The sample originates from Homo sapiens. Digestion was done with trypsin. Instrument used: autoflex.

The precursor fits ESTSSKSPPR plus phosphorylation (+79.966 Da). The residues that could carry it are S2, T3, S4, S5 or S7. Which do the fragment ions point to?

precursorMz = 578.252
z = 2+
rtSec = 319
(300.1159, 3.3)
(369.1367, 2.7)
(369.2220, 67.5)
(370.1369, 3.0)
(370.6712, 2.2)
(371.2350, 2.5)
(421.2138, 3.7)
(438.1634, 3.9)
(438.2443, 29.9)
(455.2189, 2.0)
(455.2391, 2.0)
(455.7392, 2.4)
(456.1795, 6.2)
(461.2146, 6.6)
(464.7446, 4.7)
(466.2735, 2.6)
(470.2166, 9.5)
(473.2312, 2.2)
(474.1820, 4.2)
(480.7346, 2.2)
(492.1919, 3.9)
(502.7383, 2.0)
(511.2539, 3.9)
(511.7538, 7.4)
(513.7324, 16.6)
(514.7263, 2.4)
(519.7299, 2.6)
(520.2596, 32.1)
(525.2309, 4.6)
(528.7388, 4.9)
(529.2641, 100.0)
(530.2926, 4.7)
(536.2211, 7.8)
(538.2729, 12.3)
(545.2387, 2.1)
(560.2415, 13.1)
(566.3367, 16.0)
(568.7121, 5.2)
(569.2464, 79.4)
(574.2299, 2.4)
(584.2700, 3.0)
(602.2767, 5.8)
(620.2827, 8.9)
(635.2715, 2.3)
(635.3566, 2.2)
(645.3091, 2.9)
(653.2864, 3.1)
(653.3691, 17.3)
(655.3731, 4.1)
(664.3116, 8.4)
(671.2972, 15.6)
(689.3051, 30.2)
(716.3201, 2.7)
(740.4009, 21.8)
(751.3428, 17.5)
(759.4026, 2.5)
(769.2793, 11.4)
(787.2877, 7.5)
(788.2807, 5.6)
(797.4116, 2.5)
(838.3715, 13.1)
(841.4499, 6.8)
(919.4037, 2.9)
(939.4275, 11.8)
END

The modification sits at S7, so the peptide is ESTSSKS[Phospho]PPR. Placement on S7 fits y4+ at 536.2211, b6+ at 620.2827 and y5+ at 664.3116; placement on S5 does not. Checked against b6+ at 620.2827, y5+ at 664.3116 and y6+ at 751.3428: S7 fits, no fit for S4. S7 accounts for b6+ at 620.2827, y6+ at 751.3428 and y7+ at 838.3715, which T3 cannot do.

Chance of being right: 99%
Labelled peaks: y3+ at 369.2220, y4+ at 536.2211, y5+ at 664.3116, y6+ at 751.3428, y7+ at 838.3715, y8+ at 939.4275, y8++ at 470.2166, y9++ at 513.7324, b5+ at 492.1919, b6+ at 620.2827, b7+ at 787.2877, y4-H3PO4+ at 438.2443, y5-H3PO4+ at 566.3367, y6-H3PO4+ at 653.3691, y7-H3PO4+ at 740.4009, y8-H3PO4+ at 841.4499, y8-H2O++ at 461.2146, y9-H3PO4++ at 464.7446, b3-H2O+ at 300.1159, b5-H2O+ at 474.1820, b6-H2O+ at 602.2767, b7-H3PO4+ at 689.3051, b7-H2O+ at 769.2793, parent-H3PO4++ at 529.2641, parent-H2O++ at 569.2464